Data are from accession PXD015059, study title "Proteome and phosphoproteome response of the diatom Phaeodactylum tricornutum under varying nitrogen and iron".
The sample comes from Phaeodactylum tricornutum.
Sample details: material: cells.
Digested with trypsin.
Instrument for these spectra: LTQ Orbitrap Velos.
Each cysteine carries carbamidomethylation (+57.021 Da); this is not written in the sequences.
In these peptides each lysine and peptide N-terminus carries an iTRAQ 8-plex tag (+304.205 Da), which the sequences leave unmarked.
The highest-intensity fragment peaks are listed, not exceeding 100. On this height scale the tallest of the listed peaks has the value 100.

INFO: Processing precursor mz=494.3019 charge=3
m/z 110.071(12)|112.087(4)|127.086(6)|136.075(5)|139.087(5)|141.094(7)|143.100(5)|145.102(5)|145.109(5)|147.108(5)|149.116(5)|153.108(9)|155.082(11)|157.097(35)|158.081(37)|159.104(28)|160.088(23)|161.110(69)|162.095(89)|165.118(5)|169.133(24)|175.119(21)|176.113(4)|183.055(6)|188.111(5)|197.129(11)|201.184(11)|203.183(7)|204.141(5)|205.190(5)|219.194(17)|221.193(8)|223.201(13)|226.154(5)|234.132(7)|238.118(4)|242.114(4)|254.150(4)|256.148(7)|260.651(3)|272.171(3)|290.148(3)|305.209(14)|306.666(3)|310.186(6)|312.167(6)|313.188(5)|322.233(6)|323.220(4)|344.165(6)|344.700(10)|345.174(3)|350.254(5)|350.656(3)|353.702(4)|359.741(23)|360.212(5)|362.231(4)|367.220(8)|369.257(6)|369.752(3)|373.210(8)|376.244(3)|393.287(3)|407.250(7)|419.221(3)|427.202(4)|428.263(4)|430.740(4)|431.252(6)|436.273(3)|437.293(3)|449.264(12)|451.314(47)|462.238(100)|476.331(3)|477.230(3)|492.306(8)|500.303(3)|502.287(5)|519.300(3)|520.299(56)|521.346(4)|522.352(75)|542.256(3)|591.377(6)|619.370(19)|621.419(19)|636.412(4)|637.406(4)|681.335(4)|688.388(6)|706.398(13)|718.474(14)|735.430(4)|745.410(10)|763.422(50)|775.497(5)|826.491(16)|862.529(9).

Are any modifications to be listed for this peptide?
No modifications to list.

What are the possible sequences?
GSAVSGPVAK 0.99

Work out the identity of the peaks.
int. SGP 242.114
int. GPV 254.150
intact tag 305.209
int. SAVS 345.174
y4 2+ 359.741
b1 362.231
b2-H2O 431.252
b2 449.264
y1 451.314
a3 492.306
b3-H2O 502.287
b3 520.299
y2 522.352
a4 591.377
b4 619.370
y3 621.419
b5-H2O 688.388
b5 706.398
y4 718.474
a6 735.430
b6-H2O 745.410
b6 763.422
y5 775.497
y6 862.529